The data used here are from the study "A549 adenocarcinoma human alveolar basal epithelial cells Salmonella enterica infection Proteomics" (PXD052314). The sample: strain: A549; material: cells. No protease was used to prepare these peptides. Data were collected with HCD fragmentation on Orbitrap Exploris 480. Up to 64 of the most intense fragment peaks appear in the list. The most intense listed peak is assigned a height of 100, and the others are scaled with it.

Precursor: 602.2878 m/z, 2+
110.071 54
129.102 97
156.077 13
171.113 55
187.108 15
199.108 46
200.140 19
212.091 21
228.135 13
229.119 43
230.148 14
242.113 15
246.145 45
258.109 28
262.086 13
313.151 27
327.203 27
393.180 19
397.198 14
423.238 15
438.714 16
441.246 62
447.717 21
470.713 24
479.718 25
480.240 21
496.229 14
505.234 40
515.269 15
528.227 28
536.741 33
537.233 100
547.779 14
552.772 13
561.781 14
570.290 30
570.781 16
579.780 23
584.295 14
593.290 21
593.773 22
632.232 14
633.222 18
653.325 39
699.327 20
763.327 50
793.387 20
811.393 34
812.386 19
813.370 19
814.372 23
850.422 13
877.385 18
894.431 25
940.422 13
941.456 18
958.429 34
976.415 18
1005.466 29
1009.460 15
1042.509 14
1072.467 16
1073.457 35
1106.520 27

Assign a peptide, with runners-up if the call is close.
1) PTKNPDGTM[+15.9949]NL [almost certain]

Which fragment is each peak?
441.246 -> b4, 171.113 -> a2, 763.327 -> y7, 199.108 -> b2, 246.145 -> y2, 229.119 -> y2-NH3, 653.325 -> b6, 958.429 -> b9, 811.393 -> b8, 536.741 -> b10++, 570.290 -> precursor-CH4SO++, 1005.466 -> y9, 528.227 -> b10-NH3++, 1106.520 -> y10, 327.203 -> b3, 479.718 -> b9++, 894.431 -> b9-CH4SO, 470.713 -> b9-H2O++, 593.773 -> precursor-NH3++, 793.387 -> b8-H2O, 699.327 -> y7-CH4SO, 813.370 -> y8-CH4SO, 393.180 -> y3, 1072.467 -> b10, 423.238 -> b4-H2O, 397.198 -> b8-H2O++, 230.148 -> internal-TK, 632.232 -> internal-PDGTM[+15.9949]N, 262.086 -> internal-M[+15.9949]N, 228.135 -> y2-H2O, 940.422 -> b9-H2O

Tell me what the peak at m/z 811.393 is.
m/z 811.393 corresponds to b8, i.e. the first 8 residues (PTKNPDGT), charge 1+.

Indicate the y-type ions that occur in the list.
y2, y3, y7, y9 and y10.